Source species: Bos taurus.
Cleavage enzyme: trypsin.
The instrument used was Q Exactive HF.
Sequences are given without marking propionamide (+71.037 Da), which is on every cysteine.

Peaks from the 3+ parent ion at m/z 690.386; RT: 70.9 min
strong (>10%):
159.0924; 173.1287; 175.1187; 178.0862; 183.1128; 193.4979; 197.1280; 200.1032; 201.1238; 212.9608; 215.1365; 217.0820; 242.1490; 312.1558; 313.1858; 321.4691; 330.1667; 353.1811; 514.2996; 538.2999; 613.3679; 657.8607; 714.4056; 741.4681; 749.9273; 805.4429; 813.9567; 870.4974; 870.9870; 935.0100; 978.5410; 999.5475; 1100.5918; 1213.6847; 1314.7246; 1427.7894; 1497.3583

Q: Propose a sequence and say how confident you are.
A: LSEIQALTLTEEKVPLER (prob. 99%)

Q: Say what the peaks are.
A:
a2 173.1287
y1 175.1187
b2-H2O 183.1128
internal VP 197.1280
internal QA 200.1032
b2 201.1238
internal SE 217.0820
internal IQ 242.1490
b3-H2O 312.1558
internal IQA 313.1858
b3 330.1667
y4 514.2996
y5 613.3679
y11++ 657.8607
y12++ 714.4056
y6 741.4681
y13++ 749.9273
y14-NH3++ 805.4429
y14++ 813.9567
y7 870.4974
y16++ 935.0100
y17++ 978.5410
y8 999.5475
y9 1100.5918
y10 1213.6847
y11 1314.7246
y12 1427.7894

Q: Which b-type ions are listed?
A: b2 and b3.

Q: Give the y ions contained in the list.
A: y1, y4, y5, y6, y7, y8, y9, y10, y11, y12, y13, y14, y16 and y17.

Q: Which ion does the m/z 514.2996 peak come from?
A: m/z 514.2996 is due to y4, that is, the last 4 residues (PLER), charge 1+.